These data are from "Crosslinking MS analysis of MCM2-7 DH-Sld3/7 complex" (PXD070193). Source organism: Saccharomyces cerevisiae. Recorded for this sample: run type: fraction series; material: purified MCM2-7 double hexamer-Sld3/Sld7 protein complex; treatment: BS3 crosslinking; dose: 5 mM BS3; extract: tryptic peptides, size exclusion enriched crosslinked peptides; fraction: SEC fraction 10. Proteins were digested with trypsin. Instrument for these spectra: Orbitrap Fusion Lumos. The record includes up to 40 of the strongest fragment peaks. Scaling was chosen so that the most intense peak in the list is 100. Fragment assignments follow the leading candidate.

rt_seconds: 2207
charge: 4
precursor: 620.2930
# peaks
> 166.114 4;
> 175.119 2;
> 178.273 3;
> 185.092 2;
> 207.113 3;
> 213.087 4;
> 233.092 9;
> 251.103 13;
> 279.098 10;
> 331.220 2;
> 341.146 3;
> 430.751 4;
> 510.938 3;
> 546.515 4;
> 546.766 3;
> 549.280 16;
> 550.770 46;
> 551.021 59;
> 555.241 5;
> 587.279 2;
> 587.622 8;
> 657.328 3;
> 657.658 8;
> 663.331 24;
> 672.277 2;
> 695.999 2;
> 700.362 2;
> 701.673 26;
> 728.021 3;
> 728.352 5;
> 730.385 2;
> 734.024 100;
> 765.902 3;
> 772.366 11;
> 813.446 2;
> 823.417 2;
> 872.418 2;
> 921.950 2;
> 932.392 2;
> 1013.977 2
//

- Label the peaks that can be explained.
  y1+ +R = 175.119 | y2+ +R = 331.220 | y2++ = 166.114 | y7++ = 430.751 | y12++ = 765.902 | y12+++ = 510.938 | y13++ +D = 823.417 | y13+++ = 549.280 | y14+++ +D = 587.622 | y16+++ +QV = 663.331 | y17+++ +D = 701.673 | y18+++ +P = 734.024 | y18++++ = 550.770 | y19+++ +D = 772.366 | b2+ +YD = 279.098 | y6-NH3+ = 730.385 | y14-NH3++ = 872.418 | y15-NH3++ = 921.950 | b11-H2O++ = 672.277 | a2+ = 251.103 | internal-DP-CO = 185.092 | internal-DP = 213.087 | internal-PDQ = 341.146 | internal-PDQVD = 555.241 | y18++++ iso1 = 551.021

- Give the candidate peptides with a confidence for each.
  YDPDQVDDREQQELSLSERR
Probability correct: 0.99
Other possibilities: none close